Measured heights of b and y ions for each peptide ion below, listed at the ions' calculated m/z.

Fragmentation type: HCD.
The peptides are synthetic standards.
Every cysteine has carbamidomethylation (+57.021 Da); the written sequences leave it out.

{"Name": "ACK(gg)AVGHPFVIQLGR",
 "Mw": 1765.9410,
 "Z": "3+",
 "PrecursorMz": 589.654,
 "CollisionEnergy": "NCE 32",
 "mzs": [175.119, 232.075, 232.140, 345.224, 419.703, 465.282, 473.283, 474.213, 533.811, 541.764, 545.250, 562.322, 586.367, 591.298, 611.856, 644.318, 647.375, 685.436, 701.340, 768.444, 832.504, 838.399, 848.459, 929.557, 1066.616, 1123.637, 1222.705, 1293.743],
 "intensities": [50, 140, 30, 60, 20, 370, 180, 100, 60, 20, 30, 90, 370, 10, 120, 30, 360, 440, 30, 300, 270, 120, 30, 999, 30, 90, 40, 10],
 "annotation": ["y1", "b2", "y2", "y3", "b7^2+", "y8^2+", "y4", "b3", "y9^2+", "b9^2+", "b4", "y10^2+", "y5", "b10^2+", "y11^2+", "b5", "y12^2+", "y6", "b6", "y13^2+", "y7", "b7", "y14^2+", "y8", "y9", "y10", "y11", "y12"]}

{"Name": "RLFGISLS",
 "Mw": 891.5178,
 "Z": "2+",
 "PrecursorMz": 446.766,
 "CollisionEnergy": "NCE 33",
 "mzs": [106.050, 219.134, 270.192, 337.703, 417.261, 474.282, 587.366, 674.398, 787.482],
 "intensities": [260, 130, 40, 60, 70, 400, 410, 999, 150],
 "annotation": ["y1", "y2", "b2", "b6^2+", "b3", "b4", "b5", "b6", "b7"]}

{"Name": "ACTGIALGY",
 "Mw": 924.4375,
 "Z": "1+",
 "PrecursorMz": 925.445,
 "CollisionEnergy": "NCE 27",
 "mzs": [182.081, 232.075, 239.103, 333.123, 352.187, 390.144, 423.224, 503.228, 536.308, 574.265, 593.329, 687.349, 694.377, 744.371],
 "intensities": [30, 210, 140, 110, 90, 559, 120, 689, 50, 999, 30, 360, 70, 140],
 "annotation": ["y1", "b2", "y2", "b3", "y3", "b4", "y4", "b5", "y5", "b6", "y6", "b7", "y7", "b8"]}